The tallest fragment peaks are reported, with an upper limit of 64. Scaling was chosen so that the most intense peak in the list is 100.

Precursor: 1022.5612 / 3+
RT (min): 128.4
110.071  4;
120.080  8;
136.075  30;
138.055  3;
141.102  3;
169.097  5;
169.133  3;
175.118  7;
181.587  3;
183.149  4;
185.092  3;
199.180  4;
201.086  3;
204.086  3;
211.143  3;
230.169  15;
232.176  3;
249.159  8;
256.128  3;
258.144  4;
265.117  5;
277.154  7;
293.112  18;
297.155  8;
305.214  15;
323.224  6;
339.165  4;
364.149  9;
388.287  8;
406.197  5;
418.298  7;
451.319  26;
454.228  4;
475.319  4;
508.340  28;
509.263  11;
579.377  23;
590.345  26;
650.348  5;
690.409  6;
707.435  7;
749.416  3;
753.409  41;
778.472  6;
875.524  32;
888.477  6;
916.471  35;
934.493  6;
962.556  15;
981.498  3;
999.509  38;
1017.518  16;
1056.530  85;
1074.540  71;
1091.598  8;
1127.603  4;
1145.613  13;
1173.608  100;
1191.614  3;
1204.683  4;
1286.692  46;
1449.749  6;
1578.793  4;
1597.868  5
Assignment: [TMTpro]-GLDYYTGVIYEAVLLESPAQAGK[TMTpro] - confident
Mods: a TMTpro tag on the N-terminus and a TMTpro tag on K23 | Chemical formula: C129[13C]14H223N27[15N]4O42 | Error: -0.0 ppm | Backbone bonds with an ion: 19 of 22 | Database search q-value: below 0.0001 | Protein match: Histidine--tRNA ligase, mitochondrial (Hars2, Q99KK9) | Species: Mus musculus | Order taken from the database: G1-L2, A12-L14
Assignments:
m/z 136.075: imm Y
m/z 141.102: int. PA-CO
m/z 169.097: int. PA
m/z 185.092: int. SP
m/z 201.086: int. EA
m/z 249.159: int. IY-CO
m/z 256.128: int. SPA
m/z 258.144: int. TGV
m/z 265.117: int. YT
m/z 277.154: int. IY
m/z 293.112: int. YE
m/z 297.155: int. PAQ
m/z 305.214: cleaved tag
m/z 364.149: int. YEA
m/z 406.197: int. IYE
m/z 451.319: y1
m/z 475.319: b2
m/z 508.340: y2
m/z 579.377: y3
m/z 590.345: b3
m/z 690.409: y4-NH3
m/z 707.435: y4
m/z 753.409: b4
m/z 778.472: y5
m/z 875.524: y6
m/z 888.477: a5
m/z 916.471: b5
m/z 962.556: y7
m/z 999.509: b6-H2O
m/z 1017.518: b6
m/z 1056.530: b7-H2O
m/z 1074.540: b7
m/z 1091.598: y8
m/z 1145.613: a8
m/z 1173.608: b8
m/z 1204.683: y9
m/z 1286.692: b9
m/z 1449.749: b10
m/z 1578.793: b11

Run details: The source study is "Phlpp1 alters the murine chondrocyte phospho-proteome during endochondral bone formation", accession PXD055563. The analysed material came from Mus musculus. The sample: material: chondrocytes; extract: total protein (unenriched); fraction: 09. Proteins were subjected to digestion with trypsin. Spectra from Orbitrap Fusion Lumos.